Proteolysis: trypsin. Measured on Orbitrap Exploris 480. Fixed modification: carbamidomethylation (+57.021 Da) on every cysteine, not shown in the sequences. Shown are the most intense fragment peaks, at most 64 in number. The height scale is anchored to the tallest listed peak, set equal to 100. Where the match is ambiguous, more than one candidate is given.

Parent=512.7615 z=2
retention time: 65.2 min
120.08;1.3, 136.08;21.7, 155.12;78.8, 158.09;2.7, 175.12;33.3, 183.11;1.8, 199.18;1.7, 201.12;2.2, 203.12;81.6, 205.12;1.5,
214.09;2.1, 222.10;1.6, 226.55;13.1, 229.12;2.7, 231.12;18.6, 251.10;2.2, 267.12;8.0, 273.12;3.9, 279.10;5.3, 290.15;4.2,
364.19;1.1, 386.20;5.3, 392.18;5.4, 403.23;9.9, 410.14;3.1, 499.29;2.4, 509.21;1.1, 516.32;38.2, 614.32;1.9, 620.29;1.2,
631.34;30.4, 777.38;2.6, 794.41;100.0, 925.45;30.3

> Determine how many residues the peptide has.
8 residues in total.

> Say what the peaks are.
175.12 = y1 +R | 290.15 = y2 +D | 403.23 = y3 +L | 516.32 = y4 +I | 631.34 = y5 +D | 794.41 = y6 +Y | 925.45 = y7 +M | 231.12 = b2 +VM | 509.21 = b4 +YD | 158.09 = y1-NH3 | 273.12 = y2-NH3 | 386.20 = y3-NH3 | 499.29 = y4-NH3 | 777.38 = y6-NH3 | 203.12 = a2 | 201.12 = int DI-CO | 229.12 = int DI | 251.10 = int YD-CO | 279.10 = int YD | 392.18 = int YDI | 410.14 = int MYD | 136.08 = immonium Y

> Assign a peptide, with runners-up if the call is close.
#1 VMYDILDR, probability 99%

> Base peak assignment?
m/z 794.41 corresponds to y6, i.e. the last 6 residues (YDILDR), charge 1+.